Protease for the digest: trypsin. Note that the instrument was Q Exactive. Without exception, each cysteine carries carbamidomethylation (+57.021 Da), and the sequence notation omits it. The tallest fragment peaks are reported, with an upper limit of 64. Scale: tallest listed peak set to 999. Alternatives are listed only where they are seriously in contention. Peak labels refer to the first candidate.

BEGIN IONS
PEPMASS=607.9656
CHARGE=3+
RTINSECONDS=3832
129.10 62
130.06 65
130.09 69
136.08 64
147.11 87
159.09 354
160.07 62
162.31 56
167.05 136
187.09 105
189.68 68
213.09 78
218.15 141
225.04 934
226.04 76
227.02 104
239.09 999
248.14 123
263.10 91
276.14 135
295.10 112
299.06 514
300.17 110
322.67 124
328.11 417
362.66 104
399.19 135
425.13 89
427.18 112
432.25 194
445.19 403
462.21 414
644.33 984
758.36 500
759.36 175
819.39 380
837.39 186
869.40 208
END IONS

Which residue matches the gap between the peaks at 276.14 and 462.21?
Gap 186.07: tryptophan (W), residue mass 186.08.

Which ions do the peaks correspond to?
644.33 (y6) | 758.36 (y7) | 328.11 (internal PDD) | 462.21 (b3) | 445.19 (b3-17) | 819.39 (b6-18) | 159.09 (W immonium) | 869.40 (y8-17) | 432.25 (y4) | 837.39 (b6) | 218.15 (y2) | 276.14 (b2) | 322.67 (y6^2+) | 248.14 (a2) | 300.17 (internal WI) | 147.11 (y1) | 213.09 (internal PD) | 130.09 (y1-17) | 129.10 (y1-18)

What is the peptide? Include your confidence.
{"QFWIFDVQNPDDVAK": "99%"}

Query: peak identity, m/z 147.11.
You are looking at y1 at m/z 147.11, which corresponds to the last residue (K), charge 1+.

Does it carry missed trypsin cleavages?
None present.

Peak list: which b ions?
b2, b3 and b6.

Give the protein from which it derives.
Platelet glycoprotein 4 (Cd36, Q08857), residues 64 to 78.